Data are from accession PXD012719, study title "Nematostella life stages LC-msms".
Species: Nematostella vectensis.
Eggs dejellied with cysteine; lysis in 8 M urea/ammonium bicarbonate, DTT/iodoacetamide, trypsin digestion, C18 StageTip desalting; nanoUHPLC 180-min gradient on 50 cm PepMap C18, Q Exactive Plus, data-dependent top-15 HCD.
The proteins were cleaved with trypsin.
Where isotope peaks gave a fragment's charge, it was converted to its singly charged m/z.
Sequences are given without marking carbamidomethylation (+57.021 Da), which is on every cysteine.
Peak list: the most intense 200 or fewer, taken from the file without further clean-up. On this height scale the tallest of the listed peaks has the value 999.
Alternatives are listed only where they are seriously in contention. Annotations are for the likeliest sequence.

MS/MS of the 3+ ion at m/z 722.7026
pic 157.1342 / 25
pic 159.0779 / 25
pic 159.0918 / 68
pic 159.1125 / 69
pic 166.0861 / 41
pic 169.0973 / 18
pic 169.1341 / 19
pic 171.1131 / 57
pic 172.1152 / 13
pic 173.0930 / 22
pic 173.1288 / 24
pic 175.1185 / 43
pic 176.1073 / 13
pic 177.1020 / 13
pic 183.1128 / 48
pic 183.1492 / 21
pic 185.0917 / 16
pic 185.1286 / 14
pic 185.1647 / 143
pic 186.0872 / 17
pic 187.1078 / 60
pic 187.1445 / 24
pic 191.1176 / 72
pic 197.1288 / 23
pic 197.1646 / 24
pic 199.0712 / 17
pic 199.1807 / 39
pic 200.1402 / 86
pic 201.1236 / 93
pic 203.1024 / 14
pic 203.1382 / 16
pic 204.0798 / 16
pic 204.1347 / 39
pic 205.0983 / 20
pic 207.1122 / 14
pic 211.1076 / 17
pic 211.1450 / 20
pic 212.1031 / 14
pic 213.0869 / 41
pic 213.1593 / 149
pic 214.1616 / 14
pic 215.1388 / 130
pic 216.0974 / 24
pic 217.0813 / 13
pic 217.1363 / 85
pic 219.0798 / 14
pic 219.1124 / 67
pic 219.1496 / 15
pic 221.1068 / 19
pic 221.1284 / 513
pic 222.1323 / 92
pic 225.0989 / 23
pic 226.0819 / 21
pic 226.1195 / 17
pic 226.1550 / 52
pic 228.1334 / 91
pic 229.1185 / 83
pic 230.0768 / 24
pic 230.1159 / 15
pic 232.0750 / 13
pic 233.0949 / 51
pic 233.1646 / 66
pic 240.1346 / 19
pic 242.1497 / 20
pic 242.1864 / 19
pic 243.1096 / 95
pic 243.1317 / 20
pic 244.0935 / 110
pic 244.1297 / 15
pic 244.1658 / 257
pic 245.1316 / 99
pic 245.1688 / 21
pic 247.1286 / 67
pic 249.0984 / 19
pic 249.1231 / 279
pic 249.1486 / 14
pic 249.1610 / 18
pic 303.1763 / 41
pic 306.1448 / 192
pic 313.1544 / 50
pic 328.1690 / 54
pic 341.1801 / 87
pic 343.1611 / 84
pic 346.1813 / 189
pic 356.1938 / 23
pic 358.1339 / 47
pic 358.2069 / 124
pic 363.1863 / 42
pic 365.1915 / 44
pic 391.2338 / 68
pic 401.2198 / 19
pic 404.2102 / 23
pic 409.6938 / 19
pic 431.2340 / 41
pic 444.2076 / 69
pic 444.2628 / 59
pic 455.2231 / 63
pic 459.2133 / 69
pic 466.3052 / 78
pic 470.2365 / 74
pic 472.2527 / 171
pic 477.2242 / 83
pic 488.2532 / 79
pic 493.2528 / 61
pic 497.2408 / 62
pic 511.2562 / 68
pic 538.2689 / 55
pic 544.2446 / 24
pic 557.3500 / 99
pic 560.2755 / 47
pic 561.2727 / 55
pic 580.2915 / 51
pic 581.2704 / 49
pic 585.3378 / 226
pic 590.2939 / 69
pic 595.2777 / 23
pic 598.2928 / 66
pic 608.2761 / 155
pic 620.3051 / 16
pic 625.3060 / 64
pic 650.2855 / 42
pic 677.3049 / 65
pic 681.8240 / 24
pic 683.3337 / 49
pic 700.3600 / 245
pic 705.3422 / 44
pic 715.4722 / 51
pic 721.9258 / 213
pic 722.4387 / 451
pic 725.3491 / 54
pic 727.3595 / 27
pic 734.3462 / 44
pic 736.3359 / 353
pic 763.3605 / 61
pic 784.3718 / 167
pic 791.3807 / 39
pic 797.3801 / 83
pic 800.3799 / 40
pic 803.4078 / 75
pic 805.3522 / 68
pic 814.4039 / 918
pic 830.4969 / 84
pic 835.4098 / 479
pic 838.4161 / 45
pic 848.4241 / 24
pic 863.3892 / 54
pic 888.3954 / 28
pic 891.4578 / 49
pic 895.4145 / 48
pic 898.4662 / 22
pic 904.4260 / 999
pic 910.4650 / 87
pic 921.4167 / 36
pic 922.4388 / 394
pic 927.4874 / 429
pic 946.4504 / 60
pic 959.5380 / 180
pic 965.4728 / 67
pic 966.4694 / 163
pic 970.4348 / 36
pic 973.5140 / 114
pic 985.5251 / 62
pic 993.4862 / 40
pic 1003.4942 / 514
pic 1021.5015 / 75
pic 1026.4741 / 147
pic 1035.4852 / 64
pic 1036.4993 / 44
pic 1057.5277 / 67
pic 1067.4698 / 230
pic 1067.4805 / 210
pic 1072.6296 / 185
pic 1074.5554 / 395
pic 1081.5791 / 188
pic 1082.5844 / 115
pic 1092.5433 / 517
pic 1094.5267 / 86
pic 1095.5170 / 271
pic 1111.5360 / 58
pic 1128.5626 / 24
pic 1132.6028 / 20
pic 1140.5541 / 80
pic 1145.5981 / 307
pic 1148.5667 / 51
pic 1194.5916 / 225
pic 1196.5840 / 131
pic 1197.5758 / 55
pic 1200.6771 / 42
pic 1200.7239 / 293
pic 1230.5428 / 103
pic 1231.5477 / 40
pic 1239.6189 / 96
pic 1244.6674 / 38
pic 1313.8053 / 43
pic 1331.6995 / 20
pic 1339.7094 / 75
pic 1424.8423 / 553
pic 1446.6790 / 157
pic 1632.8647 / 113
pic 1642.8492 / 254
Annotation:
159.1125,internal-VS-CO
169.0973,internal-VS-H2O
171.1131,internal-VA
172.1152,internal-VA M+1
187.1078,internal-VS
191.1176,internal-AF-CO
200.1402,a2
201.1236,internal-DL-CO
211.1076,b2-NH3
212.1031,internal-NP
216.0974,internal-QD-CO
219.1124,internal-AF
226.1550,y2-H2O
228.1334,b2
229.1185,internal-DL
230.0768,internal-ND
244.0935,internal-QD
244.1658,y2
245.1688,y2 M+1
247.1286,b4++
341.1801,y3-NH3
343.1611,internal-DQV
358.2069,y3
365.1915,b3
409.6938,b7-NH3++
455.2231,y4-NH3
472.2527,y4
493.2528,b4
511.2562,b9++
538.2689,b10-NH3++
585.3378,y5
608.2761,b5
620.3051,b11++
683.3337,y6-NH3
700.3600,y6
725.3491,b13-NH3++
736.3359,b6
791.3807,b14++
797.3801,y7-NH3
814.4039,y7
835.4098,b7
904.4260,b8-H2O
910.4650,y8-NH3
922.4388,b8
927.4874,y8
1003.4942,b9-H2O
1021.5015,b9
1057.5277,y9-NH3
1074.5554,y9
1092.5433,b10
1128.5626,y10-NH3
1145.5981,y10
1239.6189,b11
1244.6674,y11
1331.6995,y12
Possible identities:
#1 NIHQDQVSVAFLNDLNNPK	0.99
Modified residues: none
Chemical formula: C94H148N28O31
Intensity explained: 44%
Backbone bonds with an ion: 16 of 18
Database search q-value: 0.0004
Order not shown by the fragments: N1-I2, P18-K19